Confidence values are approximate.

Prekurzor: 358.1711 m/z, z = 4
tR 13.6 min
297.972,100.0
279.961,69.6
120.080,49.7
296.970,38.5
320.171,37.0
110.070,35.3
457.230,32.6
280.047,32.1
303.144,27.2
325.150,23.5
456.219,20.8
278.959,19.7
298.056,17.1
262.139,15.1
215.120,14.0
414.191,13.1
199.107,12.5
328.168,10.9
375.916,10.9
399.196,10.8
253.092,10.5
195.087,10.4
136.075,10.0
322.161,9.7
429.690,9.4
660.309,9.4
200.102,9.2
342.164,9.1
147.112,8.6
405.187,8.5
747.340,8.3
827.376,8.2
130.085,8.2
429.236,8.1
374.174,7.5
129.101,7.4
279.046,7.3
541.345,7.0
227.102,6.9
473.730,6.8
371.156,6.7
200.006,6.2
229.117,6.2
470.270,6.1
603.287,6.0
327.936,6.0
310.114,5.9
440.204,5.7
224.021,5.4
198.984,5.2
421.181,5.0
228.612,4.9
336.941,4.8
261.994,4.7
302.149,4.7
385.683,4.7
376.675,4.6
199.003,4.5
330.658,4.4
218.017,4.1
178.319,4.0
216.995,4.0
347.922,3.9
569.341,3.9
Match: YRHPESGFGHDK - 99%
Calculated mass: 1428.6535 Da; Error: +1.3 ppm; Cleavages seen: 9 of 11; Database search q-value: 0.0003; Observed mass: 1428.655 Da; Stretches of unproven order: Y1-R2, P4-E5
Peak annotations: 120.080 Imm-F, 320.171 b2, 110.070 Imm-H, 457.230 b3, 303.144 b2-17, 325.150 y9^3+, 456.219 y4, 262.139 y2, 414.191 b7^2+, 199.107 internal PE-28, 399.196 y3, 253.092 internal HD, 195.087 internal GH, 136.075 Imm-Y, 429.690 y8-18^2+, 660.309 y6, 200.102 y3^2+, 342.164 b5^2+, 147.112 y1, 405.187 b7-18^2+, 747.340 y7, 827.376 b7, 130.085 y1-17, 429.236 a3, 374.174 y7^2+, 129.101 y1-18, 227.102 internal PE, 371.156 internal PESG, 229.117 b3^2+, 603.287 y5, 310.114 internal GHD, 440.204 b3-17, 228.612 y4^2+, 302.149 y5^2+, 385.683 b6^2+, 376.675 b6-18^2+, 330.658 y6^2+

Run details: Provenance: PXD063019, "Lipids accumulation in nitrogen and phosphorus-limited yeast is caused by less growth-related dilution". The study's record names Yarrowia lipolytica and Rhodotorula toruloides. Conditions of this sample: strain: IFO0880; material: cells; method: label-free data-dependent acquisition, Orbitrap Fusion Lumos. Protein digestion was performed with trypsin. Tandem mass spectra were obtained by HCD.